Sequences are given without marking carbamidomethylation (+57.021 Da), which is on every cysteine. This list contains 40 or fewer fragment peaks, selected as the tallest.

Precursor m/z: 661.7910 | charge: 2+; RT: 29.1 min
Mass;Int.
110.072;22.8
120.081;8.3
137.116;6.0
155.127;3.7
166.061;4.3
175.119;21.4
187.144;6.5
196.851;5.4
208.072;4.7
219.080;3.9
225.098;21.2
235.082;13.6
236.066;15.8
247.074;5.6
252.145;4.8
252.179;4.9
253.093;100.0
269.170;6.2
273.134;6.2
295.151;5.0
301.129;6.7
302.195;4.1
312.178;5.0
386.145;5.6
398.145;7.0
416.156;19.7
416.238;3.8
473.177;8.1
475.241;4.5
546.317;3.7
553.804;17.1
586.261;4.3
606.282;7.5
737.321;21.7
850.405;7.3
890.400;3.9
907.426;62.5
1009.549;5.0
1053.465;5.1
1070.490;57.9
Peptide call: DHYGIMMYHR
Chance of being right: 0.99
Could also be: none found
Mods: none; Calculated mass: 1321.5696 Da; Error: -1.6 ppm; From protein: MORC family CW-type zinc finger protein 3 (MORC3, Q14149); Protein positions: 311-320; Protein's organism: Homo sapiens; Precursor neutral mass: 1321.567 Da; Order not fixed by the main ion series: D1-H2
Interpreted peaks:
| m/z | ion |
|---|---|
| 110.072 | imm H |
| 175.119 | y1 |
| 225.098 | a2 |
| 235.082 | b2-H2O |
| 253.093 | b2 |
| 273.134 | internal-HY-CO |
| 295.151 | y2-NH3 |
| 301.129 | internal-HY |
| 312.178 | y2 |
| 398.145 | b3-H2O |
| 416.156 | b3 |
| 473.177 | b4 |
| 475.241 | y3 |
| 586.261 | b5 |
| 606.282 | y4 |
| 737.321 | y5 |
| 850.405 | y6 |
| 890.400 | y7-NH3 |
| 907.426 | y7 |
| 1053.465 | y8-NH3 |
| 1070.490 | y8 |

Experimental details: The analysed material came from Homo sapiens. The sample: strain: HEK293; material: cells; extract: total proteome; method: SILAC labelling; fraction: 03. Digestion: trypsin. Fragmentation was carried out by HCD.